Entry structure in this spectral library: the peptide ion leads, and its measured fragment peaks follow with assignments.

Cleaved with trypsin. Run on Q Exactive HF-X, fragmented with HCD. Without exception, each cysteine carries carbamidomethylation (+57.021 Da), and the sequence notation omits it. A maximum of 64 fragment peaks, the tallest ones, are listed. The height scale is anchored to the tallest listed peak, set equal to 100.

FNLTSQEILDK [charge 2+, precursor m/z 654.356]
m_z=103.056; intensity=2
m_z=103.719; intensity=2
m_z=120.083; intensity=90; ion=imm. F
m_z=129.104; intensity=5; ion=y1-H2O
m_z=130.088; intensity=4; ion=y1-NH3
m_z=136.078; intensity=2
m_z=147.115; intensity=10; ion=y1
m_z=165.105; intensity=3
m_z=169.136; intensity=4
m_z=175.089; intensity=4
m_z=187.147; intensity=2; ion=int LT-CO
m_z=200.142; intensity=7; ion=int NL-CO
m_z=215.142; intensity=6; ion=int LT
m_z=216.102; intensity=2; ion=int SQ
m_z=217.101; intensity=21
m_z=217.137; intensity=3
m_z=228.138; intensity=4; ion=int NL
m_z=234.127; intensity=11; ion=a2
m_z=244.169; intensity=3
m_z=245.095; intensity=21; ion=b2-NH3
m_z=258.112; intensity=2; ion=int QE
m_z=262.121; intensity=100; ion=b2
m_z=284.164; intensity=3
m_z=300.934; intensity=5
m_z=329.184; intensity=2; ion=int NLT
m_z=330.186; intensity=7
m_z=345.145; intensity=6; ion=int SQE
m_z=358.180; intensity=2; ion=b3-NH3
m_z=375.230; intensity=17; ion=y3
m_z=376.220; intensity=2
m_z=413.223; intensity=2
m_z=431.235; intensity=7
m_z=441.219; intensity=4
m_z=446.195; intensity=6; ion=int TSQE
m_z=458.236; intensity=7
m_z=459.231; intensity=6; ion=b4-NH3
m_z=476.256; intensity=3; ion=b4
m_z=488.314; intensity=10; ion=y4
m_z=514.785; intensity=2
m_z=541.264; intensity=2
m_z=559.281; intensity=7
m_z=560.275; intensity=2
m_z=563.291; intensity=2; ion=b5
m_z=571.808; intensity=2
m_z=599.334; intensity=2
m_z=617.359; intensity=7; ion=y5
m_z=636.836; intensity=3
m_z=645.343; intensity=2
m_z=645.842; intensity=2; ion=precursor-NH3++
m_z=672.366; intensity=5
m_z=686.334; intensity=2
m_z=728.394; intensity=3; ion=y6-NH3
m_z=745.418; intensity=7; ion=y6
m_z=746.410; intensity=2
m_z=832.453; intensity=44; ion=y7
m_z=859.470; intensity=3
m_z=915.495; intensity=3; ion=y8-H2O
m_z=916.455; intensity=2; ion=b8-NH3
m_z=933.503; intensity=50; ion=y8
m_z=1028.573; intensity=3; ion=y9-H2O
m_z=1046.589; intensity=31; ion=y9
m_z=1143.573; intensity=2
m_z=1160.633; intensity=6; ion=y10
m_z=1171.565; intensity=2
ID confidence: near certain